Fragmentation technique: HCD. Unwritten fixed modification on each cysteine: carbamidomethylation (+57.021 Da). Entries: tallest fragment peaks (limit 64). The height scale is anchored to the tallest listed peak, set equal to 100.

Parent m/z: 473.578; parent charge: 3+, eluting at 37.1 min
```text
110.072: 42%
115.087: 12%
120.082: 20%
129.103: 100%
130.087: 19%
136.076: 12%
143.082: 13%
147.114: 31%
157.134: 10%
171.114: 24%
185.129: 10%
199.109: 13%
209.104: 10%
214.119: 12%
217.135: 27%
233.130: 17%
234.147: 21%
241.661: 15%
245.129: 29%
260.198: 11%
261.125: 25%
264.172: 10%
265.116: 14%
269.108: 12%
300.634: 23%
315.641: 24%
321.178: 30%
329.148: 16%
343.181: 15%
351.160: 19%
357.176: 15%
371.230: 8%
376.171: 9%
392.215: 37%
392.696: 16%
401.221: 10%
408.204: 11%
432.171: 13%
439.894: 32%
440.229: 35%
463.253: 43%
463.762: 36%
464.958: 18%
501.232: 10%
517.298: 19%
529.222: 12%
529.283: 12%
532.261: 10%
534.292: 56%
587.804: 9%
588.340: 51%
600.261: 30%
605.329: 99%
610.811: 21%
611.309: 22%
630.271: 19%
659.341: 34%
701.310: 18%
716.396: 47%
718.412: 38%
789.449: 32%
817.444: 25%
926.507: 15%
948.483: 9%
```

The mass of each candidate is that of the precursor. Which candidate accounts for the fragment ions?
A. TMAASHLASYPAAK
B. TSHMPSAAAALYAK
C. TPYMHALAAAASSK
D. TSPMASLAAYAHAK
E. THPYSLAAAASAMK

Answer: C (TPYMHALAAAASSK).

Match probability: 99%
Peak annotations:
immonium H: 110.072
int(AA-CO): 115.087
y1-H2O: 129.103
y1-NH3: 130.087
immonium Y: 136.076
int(AA): 143.082
y1: 147.114
int(AL-CO): 157.134
a2: 171.114
int(AL): 185.129
b2: 199.109
int(HA): 209.104
int(AAA): 214.119
int(PY-CO): 233.130
y2: 234.147
int(PY): 261.125
int(MH): 269.108
b5++: 315.641
y3: 321.178
b6++: 351.160
y4: 392.215
int(YMH): 432.171
y13+++: 439.894
y13+++ M+1: 440.229
y5: 463.253
y10++: 463.762
int(PYMH): 529.222
y11++: 529.283
y6: 534.292
int(PYMHA): 600.261
y7: 605.329
y12++: 610.811
y12++ M+1: 611.309
b5: 630.271
y13++: 659.341
b6: 701.310
y8: 718.412
y9: 789.449
y10: 926.507